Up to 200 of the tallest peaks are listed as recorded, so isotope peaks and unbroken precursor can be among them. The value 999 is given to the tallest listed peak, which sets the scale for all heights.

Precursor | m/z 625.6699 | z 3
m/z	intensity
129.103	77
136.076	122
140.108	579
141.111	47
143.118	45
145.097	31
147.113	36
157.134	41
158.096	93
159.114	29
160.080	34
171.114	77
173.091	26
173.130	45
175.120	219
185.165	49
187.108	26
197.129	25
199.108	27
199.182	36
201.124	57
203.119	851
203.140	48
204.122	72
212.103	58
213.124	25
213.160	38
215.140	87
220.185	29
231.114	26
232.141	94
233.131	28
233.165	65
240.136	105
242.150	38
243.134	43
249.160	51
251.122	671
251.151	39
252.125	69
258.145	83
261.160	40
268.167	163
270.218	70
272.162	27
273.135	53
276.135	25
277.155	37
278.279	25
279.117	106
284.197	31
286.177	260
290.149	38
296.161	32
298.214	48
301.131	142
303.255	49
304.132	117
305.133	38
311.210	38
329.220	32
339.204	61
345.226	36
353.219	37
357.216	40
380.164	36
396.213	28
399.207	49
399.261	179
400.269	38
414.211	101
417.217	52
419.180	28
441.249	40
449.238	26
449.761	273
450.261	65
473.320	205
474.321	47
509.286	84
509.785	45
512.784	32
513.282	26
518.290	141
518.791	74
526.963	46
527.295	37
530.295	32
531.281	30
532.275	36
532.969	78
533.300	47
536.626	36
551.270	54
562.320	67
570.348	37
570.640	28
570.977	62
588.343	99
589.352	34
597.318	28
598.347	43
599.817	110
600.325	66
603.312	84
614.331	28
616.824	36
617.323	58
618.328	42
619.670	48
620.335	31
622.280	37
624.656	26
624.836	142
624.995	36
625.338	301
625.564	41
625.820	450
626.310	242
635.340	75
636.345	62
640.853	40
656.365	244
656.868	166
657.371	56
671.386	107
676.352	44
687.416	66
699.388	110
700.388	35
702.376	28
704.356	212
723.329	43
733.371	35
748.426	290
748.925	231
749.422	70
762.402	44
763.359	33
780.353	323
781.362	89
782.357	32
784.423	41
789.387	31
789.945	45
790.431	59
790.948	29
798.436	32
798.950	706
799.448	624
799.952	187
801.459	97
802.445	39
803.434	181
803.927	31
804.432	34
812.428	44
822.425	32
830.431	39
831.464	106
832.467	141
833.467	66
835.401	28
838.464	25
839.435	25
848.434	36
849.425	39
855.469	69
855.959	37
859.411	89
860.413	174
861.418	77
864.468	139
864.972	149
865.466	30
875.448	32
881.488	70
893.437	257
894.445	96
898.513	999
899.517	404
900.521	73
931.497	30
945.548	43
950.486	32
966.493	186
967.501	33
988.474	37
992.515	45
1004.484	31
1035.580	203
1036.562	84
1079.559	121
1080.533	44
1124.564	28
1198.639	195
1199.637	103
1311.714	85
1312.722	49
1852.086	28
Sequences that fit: {"FMTK[Propionyl]IYHPNVDKLGR": "90%"}
Mods: propionylation on K4 | Elemental formula: C86H135N23O22S | Precursor error: +0.3 ppm | Intensity explained: 50% | Bonds covered: 14 of 14 | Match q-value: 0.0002 | Protein: Ubiquitin-conjugating enzyme E2 N (UBE2N, P61088) | Location: 71-85 | Order not fixed by the main ion series: none
Assignments: 136.076 is imm. Y, 143.118 is LG-CO internal, 171.114 is LG internal, 175.120 is y1, 212.103 is PN internal, 232.141 is y2, 249.160 is IY-CO internal, 251.122 is a2, 252.125 is a2 isotope, 268.167 is TK[Propionyl]-H2O internal, 270.218 is K[Propionyl]I-CO internal, 273.135 is YH-CO internal, 277.155 is IY internal, 279.117 is b2, 286.177 is TK[Propionyl] internal, 298.214 is K[Propionyl]I internal, 301.131 is YH internal, 345.226 is y3, 357.216 is DKL internal, 380.164 is b3, 399.207 is MTK[Propionyl]-H2O internal, 399.261 is TK[Propionyl]I internal, 417.217 is MTK[Propionyl] internal, 441.249 is y8-NH3^2+, 449.761 is y8^2+, 450.261 is y8^2+ isotope, 473.320 is y4, 474.321 is y4 isotope, 509.286 is y9-H2O^2+, 509.785 is y9-H2O^2+ isotope, 518.290 is y9^2+, 518.791 is y9^2+ isotope, 532.969 is y13^3+, 533.300 is y13^3+ isotope, 588.343 is y5, 589.352 is y5 isotope, 599.817 is y10^2+, 619.670 is precursor-H2O^3+, 656.365 is y11^2+, 656.868 is y11^2+ isotope, 657.371 is y11^2+ 2nd isotope, 687.416 is y6, 748.426 is y12^2+, 748.925 is y12^2+ isotope, 749.422 is y12^2+ 2nd isotope, 789.945 is y13-H2O^2+, 790.431 is y13-NH3^2+, 798.950 is y13^2+, 799.448 is y13^2+ isotope, 799.952 is y13^2+ 2nd isotope, 801.459 is y7, 855.469 is y14-H2O^2+, 855.959 is y14-NH3^2+, 864.468 is y14^2+, 864.972 is y14^2+ isotope, 865.466 is y14^2+ 2nd isotope, 881.488 is y8-NH3, 898.513 is y8, 899.517 is y8 isotope, 900.521 is y8 2nd isotope, 1035.580 is y9, 1198.639 is y10, 1199.637 is y10 isotope, 1311.714 is y11, 1312.722 is y11 isotope

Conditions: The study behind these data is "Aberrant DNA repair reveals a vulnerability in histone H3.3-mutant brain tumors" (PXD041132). Derived from Homo sapiens. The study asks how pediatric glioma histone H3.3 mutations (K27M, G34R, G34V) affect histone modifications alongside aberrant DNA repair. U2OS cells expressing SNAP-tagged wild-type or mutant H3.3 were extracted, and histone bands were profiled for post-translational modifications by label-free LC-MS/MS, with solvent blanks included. Experimental condition: strain: U2OS; material: cells (histone gel bands from total extract). enzyme=trypsin. The measurements used Q Exactive HF as the mass spectrometer and HCD for fragmentation.